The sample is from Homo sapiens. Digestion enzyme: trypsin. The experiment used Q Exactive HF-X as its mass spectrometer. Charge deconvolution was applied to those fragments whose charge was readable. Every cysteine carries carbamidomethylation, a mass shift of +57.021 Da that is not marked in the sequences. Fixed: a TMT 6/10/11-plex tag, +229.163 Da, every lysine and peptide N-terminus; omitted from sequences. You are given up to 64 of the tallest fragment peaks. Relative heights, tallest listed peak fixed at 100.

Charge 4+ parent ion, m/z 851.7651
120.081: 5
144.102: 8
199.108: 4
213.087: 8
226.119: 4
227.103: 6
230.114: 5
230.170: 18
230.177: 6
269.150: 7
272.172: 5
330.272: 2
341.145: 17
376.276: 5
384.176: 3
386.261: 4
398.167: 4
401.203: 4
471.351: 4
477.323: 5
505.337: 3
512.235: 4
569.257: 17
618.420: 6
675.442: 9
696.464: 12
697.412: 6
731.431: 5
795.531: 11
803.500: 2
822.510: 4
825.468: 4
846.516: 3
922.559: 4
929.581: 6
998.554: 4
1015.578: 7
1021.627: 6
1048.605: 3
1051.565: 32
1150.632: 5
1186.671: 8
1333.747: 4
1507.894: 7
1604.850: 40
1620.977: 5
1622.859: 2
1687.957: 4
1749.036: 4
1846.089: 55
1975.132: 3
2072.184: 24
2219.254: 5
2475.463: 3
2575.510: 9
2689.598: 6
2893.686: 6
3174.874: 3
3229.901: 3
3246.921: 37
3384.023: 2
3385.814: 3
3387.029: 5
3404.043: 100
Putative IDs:
1. QKVDSLLENLEKIEKEQSK (confidence 0.60)
2. none of these (confidence 0.40)
Neutral mass: 3403.031 Da
Assignments: intact tag (230.170), y1 (376.276), b4 (929.581), y15 (2475.463), y17 (2689.598), prec (3404.043)